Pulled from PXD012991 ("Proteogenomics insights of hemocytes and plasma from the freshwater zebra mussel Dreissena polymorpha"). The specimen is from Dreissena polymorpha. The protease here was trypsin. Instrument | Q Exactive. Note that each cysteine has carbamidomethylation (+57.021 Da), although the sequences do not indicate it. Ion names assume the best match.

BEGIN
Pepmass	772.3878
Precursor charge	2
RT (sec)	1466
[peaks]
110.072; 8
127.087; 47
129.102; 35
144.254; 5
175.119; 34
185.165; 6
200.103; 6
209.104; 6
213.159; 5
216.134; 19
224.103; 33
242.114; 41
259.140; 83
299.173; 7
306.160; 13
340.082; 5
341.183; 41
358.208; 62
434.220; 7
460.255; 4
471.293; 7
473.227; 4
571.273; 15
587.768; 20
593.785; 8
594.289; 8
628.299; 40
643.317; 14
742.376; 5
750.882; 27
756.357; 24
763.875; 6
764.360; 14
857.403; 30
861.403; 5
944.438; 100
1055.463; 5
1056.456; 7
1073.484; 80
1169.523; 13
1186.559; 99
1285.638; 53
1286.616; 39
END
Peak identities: 175.119 [y1 +R], 306.160 [y2 +M], 434.220 [y3 +Q], 571.273 [y4 +H], 628.299 [y5 +G], 756.357 [y6 +Q], 857.403 [y7 +T], 944.438 [y8 +S], 1073.484 [y9 +E], 1186.559 [y10 +L], 593.785 [y10^2], 1285.638 [y11 +V], 643.317 [y11^2], 259.140 [b2 +SK[Carbamyl]], 358.208 [b3 +V], 471.293 [b4 +L], 1055.463 [y9-H2O], 1056.456 [y9-NH3], 242.114 [b2-NH3], 341.183 [b3-NH3], 763.875 [prec-NH3^2], 185.165 [int(VL-CO)], 213.159 [int(VL)], 110.072 [immonium H], 594.289 [y10^2 iso1]
Peptide call: SK[Carbamyl]VLESTQGHQMR
Conf.: 85%
Also possible: [Carbamyl]-SKVLESTQGHQMR, 5%
Elemental formula: C62H106N22O22S
Share of listed intensity explained: 73%
Bond coverage: 11 of 12
Protein: Coactosin-like protein (DPMN_149713, A0A9D4J1C8)
Protein positions: 143-155
Taxon: Dreissena polymorpha
Neutral mass: 1542.761 Da